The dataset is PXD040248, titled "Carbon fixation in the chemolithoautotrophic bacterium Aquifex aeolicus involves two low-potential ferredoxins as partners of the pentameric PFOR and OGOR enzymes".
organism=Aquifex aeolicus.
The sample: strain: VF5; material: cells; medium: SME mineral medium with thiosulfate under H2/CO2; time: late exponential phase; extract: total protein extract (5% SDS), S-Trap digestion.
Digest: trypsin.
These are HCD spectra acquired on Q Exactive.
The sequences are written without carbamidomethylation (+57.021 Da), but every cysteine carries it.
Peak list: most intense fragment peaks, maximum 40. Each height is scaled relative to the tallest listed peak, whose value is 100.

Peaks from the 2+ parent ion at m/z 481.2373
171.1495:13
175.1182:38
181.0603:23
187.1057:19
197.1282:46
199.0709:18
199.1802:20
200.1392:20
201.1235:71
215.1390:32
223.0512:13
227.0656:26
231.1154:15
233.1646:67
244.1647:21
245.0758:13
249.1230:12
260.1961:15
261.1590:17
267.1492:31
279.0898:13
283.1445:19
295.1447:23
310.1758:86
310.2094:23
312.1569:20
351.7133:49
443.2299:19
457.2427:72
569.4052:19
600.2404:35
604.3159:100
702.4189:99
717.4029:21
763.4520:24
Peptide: EDIFFYK
How sure: 95%
PTMs: none
Molecular formula: C48H64N8O13
Mass error: +0.8 ppm
Explained intensity: 28%
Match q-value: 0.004
Protein: Probable nicotinate-nucleotide adenylyltransferase (nadD, O66452)
Residues: 152-158
Protein's organism: Aquifex aeolicus
Precursor neutral mass: 960.460 Da
Stretches of unproven order: E1-D2, Y6-K7
Marked peaks: 310.1758 y2 | 457.2427 y3 | 604.3159 y4 | 717.4029 y5 | 245.0758 b2 | 227.0656 b2-H2O